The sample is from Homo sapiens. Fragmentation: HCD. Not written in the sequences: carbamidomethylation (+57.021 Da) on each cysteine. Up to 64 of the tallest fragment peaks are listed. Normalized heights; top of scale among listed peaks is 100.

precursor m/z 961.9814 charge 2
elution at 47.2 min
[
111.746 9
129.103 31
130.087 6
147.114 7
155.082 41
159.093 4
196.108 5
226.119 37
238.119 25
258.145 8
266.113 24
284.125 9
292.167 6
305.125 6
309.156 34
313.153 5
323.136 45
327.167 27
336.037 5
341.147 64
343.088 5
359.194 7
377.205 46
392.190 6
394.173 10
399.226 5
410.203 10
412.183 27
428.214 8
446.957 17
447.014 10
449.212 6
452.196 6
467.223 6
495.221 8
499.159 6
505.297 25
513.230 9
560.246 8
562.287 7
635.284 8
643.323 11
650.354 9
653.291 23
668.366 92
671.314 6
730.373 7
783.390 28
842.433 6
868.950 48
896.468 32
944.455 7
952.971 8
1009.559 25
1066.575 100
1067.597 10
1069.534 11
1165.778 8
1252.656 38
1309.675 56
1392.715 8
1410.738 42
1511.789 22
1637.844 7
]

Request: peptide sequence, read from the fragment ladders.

Precursor (2+) at m/z 961.9814: neutral mass 1921.948 Da.

y series, read from the C-terminus, starting from water plus a proton (19.018):
y1 147.114: +128.096 = K
y3 377.205: +230.091 = a gap that fits E + T, or M + V (order open)
y4 505.297: +128.092 = K
y5 668.366: +163.069 = Y
y6 783.390: +115.024 = D
y7 896.468: +113.078 = L/I
y8 1009.559: +113.091 = L/I
y9 1066.575: +57.016 = G
y10 1252.656: +186.081 = W
y11 1309.675: +57.019 = G
y12 1410.738: +101.063 = T
y13 1511.789: +101.051 = T
The whole peptide (MH+) lies 411.17 above the last y ion, matching a gap (residues unknown)

In the b series, reading runs from the N-terminus and begins at a proton (1.007):
b? 284.125: +283.118 = a gap that fits P + W (order open)
b? 341.147: +57.022 = G
b? 412.183: +71.036 = A
b? 513.230: +101.047 = T

Result: [283.118]GATTGWGLLDYK[230.091]K, incomplete where a mass is shown. Any L could be I.

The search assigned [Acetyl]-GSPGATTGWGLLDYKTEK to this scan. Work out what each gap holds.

283.118 Da is [Acetyl]-GSP, whose residues add up to 283.117.
230.091 Da is TE, whose residues add up to 230.090.
Calculated mass 1921.942 Da; observed 1921.948 Da.

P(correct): 0.99
Peak labels: y1 147.114; y3 377.205; y4 505.297; y5 668.366; y6 783.390; y7 896.468; y8 1009.559; y9 1066.575; y10 1252.656; y11 1309.675; y12 1410.738; y13 1511.789; y16++ 868.950; b3 284.125; b4 341.147; b5 412.183; b6 513.230; y1-H2O 129.103; y1-NH3 130.087; y2-H2O 258.145; y3-H2O 359.194; y5-H2O 650.354; y12-H2O 1392.715; b3-H2O 266.113; b4-H2O 323.136; b5-H2O 394.173; b6-H2O 495.221; b8-H2O 653.291; a4 313.153; prec-H2O++ 952.971; internal PG 155.082; internal PGA 226.119; internal YK 292.167; internal PGAT 327.167; internal GLLD 399.226; internal PGATT 428.214; immonium W 159.093